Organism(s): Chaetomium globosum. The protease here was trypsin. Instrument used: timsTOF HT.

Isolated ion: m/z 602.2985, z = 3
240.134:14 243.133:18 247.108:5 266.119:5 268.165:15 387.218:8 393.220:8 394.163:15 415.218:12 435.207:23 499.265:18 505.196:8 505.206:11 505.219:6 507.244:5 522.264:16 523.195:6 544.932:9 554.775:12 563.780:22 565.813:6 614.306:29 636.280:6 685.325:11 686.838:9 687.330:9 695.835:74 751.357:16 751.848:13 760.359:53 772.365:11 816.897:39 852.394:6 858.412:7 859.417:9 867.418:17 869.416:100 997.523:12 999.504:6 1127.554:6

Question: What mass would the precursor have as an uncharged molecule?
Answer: From (m/z − 1.00728) × 3 we get 1803.874 Da.

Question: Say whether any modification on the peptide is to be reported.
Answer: Modifications to report: none.

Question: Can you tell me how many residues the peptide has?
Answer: Its length is 15 residues.

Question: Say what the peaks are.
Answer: y3 +FAR at 393.22, y4 +E at 522.26, y5 +Y at 685.33, y6 +S at 772.37, y7 +P at 869.42, y7^2 at 435.21, y8 +K at 997.52, y8^2 at 499.27, y9^2 +E at 563.78, y10^2 +T at 614.31, y11^2 +Y at 695.84, y12^2 +E at 760.36, y12^3 at 507.24, y13^2 +L at 816.90, y13^3 at 544.93, y14^2 +T at 867.42, b4 at 415.22, y7-NH3 at 852.39, y9-H2O^2 at 554.78, y11-H2O^2 at 686.84, y11-NH3^2 at 687.33, y12-H2O^2 at 751.36, y12-NH3^2 at 751.85, y14-H2O^2 at 858.41, b3-H2O at 268.17, internal LE at 243.13, internal EYT at 394.16

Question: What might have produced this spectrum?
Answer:
* ATLEYTEKPSYEFAR - high, 99%